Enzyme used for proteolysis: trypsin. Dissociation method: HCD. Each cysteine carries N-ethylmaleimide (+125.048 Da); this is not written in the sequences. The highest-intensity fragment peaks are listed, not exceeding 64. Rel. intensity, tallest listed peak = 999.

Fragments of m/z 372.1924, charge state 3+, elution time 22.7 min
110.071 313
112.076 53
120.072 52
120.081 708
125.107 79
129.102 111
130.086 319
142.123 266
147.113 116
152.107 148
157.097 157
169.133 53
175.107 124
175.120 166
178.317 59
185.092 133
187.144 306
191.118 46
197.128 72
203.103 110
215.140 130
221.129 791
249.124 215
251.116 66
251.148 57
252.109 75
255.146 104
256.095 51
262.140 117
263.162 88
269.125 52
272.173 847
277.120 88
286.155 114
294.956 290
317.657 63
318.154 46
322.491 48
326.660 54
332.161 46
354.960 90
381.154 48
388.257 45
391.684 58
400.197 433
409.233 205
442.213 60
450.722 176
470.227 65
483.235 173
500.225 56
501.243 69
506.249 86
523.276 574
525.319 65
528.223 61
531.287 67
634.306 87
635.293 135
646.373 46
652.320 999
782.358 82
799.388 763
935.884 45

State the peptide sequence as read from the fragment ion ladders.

The precursor sits at m/z 372.1924 with charge 3+, so the neutral mass is 1113.555 Da.

The y series is read from the C-terminus and starts from water plus a proton (19.018):
y1 175.120: +156.102 = R
y2 272.173: +97.053 = P
y3 409.233: +137.060 = H
y4 523.276: +114.043 = N
y5 652.320: +129.044 = E
y6 799.388: +147.068 = F
Subtract the last y ion from the whole peptide (MH+): 315.17 = a stretch that the mass alone does not identify

Result: {315.17}FENHPR, incomplete where a mass is shown.

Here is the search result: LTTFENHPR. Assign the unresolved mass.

The gap of 315.17 is LTT, calculated 315.179.
The peptide's calculated mass is 1113.557 Da.

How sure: secure, 99%
Assignments: 110.071 [immonium H], 120.081 [immonium F], 175.107 [TT-CO internal], 175.120 [y1], 185.092 [TT-H2O internal], 187.144 [a2], 197.128 [b2-H2O], 203.103 [TT internal], 215.140 [b2], 221.129 [TF-CO internal], 249.124 [TF internal], 252.109 [NH internal], 255.146 [y2-NH3], 262.140 [y4 2+], 272.173 [y2], 277.120 [FE internal], 317.657 [y5-H2O 2+], 318.154 [y5-NH3 2+], 326.660 [y5 2+], 381.154 [ENH internal], 391.684 [y6-NH3 2+], 400.197 [y6 2+], 409.233 [y3], 442.213 [y7-NH3 2+], 450.722 [y7 2+], 501.243 [y8 2+], 506.249 [y4-NH3], 523.276 [y4], 528.223 [FENH internal], 634.306 [y5-H2O], 635.293 [y5-NH3], 652.320 [y5], 782.358 [y6-NH3], 799.388 [y6]